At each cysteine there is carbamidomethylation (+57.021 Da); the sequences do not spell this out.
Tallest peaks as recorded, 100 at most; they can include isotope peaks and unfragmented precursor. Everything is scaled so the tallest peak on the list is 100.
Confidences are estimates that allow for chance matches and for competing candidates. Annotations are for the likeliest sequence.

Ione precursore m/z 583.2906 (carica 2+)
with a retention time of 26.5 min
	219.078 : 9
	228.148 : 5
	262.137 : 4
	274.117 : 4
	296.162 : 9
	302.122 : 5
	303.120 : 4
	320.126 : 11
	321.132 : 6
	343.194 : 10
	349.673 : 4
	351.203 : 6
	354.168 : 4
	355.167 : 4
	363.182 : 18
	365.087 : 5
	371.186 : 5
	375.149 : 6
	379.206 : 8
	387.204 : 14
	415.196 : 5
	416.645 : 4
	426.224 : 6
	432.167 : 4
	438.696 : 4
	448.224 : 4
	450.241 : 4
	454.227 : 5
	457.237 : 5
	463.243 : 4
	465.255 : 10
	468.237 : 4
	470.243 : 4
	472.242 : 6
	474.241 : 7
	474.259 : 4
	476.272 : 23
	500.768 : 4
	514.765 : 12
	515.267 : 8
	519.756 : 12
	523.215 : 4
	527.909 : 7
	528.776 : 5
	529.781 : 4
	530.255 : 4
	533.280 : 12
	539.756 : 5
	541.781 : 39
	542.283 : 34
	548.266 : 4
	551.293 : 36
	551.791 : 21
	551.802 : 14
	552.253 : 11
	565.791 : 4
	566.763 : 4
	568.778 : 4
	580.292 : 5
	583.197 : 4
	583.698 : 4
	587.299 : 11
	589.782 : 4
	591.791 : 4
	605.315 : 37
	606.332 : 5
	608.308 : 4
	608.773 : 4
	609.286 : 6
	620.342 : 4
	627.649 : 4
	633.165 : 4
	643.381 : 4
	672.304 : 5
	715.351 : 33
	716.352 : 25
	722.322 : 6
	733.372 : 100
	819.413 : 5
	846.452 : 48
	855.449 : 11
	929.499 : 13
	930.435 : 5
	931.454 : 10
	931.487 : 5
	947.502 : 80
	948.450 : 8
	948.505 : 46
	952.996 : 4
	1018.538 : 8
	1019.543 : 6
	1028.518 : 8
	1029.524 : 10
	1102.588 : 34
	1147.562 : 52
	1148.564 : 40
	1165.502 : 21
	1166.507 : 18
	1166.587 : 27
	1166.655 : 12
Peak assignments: 733.37: y6, 947.50: y8, 846.45: y7, 948.51: y8 iso1, 605.32: y5, 551.29: p-64^2, 715.35: y6-18, 716.35: y6-18 iso1, 476.27: y4, 551.79: p-64^2 iso1, 363.18: y3, 929.50: y8-18, 587.30: y5-18, 320.13: b3, 465.26: y8-18^2, 343.19: int TIQ, 219.08: b2, 1018.54: y9, 472.24: int TIQE, 1019.54: y9 iso1, 302.12: b3-18, 415.20: b4-18, 672.30: b6-18, 262.14: y2, 474.26: y8^2, 500.77: y9-18^2
Match: M(ox)ATIQELTDK (0.99)
Modified residues: oxidation on M1
Molecular formula: C48H84N12O19S
Theoretical neutral mass: 1164.5696 Da
Precursor error: -2.6 ppm
Protein: Nonspecific lipid-transfer protein (CCNA_02337, A0A0H3CBU0)
Residues: 1-10
Observed mass: 1164.567 Da

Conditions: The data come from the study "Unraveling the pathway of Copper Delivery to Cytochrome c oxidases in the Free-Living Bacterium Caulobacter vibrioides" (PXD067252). This sample is of Caulobacter vibrioides NA1000 origin. Sample conditions: strain: NA1000; material: whole cells. Digested with trypsin. These spectra were measured on timsTOF Pro.